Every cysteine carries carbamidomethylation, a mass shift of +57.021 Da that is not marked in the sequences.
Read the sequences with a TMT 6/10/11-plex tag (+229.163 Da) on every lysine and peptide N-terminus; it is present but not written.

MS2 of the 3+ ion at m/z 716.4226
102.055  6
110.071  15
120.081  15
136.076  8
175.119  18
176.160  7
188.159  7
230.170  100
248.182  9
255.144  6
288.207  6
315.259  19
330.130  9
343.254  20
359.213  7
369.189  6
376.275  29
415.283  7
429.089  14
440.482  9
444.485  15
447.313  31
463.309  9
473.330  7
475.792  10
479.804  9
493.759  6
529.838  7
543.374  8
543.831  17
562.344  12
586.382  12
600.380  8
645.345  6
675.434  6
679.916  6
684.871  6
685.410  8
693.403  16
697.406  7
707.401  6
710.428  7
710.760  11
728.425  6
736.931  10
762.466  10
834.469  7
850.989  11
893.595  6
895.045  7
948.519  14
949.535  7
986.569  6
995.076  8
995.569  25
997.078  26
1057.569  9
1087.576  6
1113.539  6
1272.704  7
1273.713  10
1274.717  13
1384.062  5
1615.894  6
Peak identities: y1 (376.275); y2 (447.313); y3 (562.344); y4 (675.434); y5 (762.466); y7 (948.519); y12^2 (895.045); b1 (359.213); b3^2 (415.283); b4^2 (479.804); b5^2 (543.831); b6^2 (600.380); b8^2 (693.403); b9^2 (736.931); b11^2 (850.989); b9-NH3^2 (728.425); precursor-H2O^3 (710.428); precursor-NH3^3 (710.760); imm(E) (102.055); tag ion (230.170)
Match: ELKEQLGESIDAK, probability 0.99
Mods: only the fixed ones
Calculated monoisotopic mass: 2146.2454 Da
Bond coverage: 10 of 12
Observed mass: 2146.246 Da

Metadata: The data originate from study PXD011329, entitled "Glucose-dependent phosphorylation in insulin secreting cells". The sample is from Rattus norvegicus. RIPA lysis, TCEP reduction, iodoacetamide alkylation, methanol/chloroform precipitation, trypsin/LysC digestion, TMT10plex labelling and pooling, TiO2 phosphopeptide enrichment; nano RP-LC MS/MS on an LTQ Orbitrap Elite with C18 PepMap columns. Protein cleavage by trypsin. Which instrument? LTQ Orbitrap Elite.